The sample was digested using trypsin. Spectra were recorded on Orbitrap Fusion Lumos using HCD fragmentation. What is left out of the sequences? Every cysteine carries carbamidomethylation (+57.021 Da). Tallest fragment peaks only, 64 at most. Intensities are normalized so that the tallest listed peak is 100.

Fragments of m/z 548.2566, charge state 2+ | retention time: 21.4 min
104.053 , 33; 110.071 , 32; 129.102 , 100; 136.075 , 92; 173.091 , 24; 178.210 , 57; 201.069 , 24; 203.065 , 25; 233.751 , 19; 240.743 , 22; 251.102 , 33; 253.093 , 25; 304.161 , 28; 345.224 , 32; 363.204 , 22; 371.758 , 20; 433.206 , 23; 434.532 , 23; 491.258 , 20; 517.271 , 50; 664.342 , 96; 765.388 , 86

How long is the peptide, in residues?
It contains 10 residues.

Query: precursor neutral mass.
1094.499 Da, obtained as 2 × (m/z − 1.00728).

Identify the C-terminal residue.
Residue: arginine (R).

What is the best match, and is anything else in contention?
- SDQTFGDAVR: 99%

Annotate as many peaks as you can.
y3 at 345.224, y5 at 517.271, y6 at 664.342, y7 at 765.388, b2 at 203.065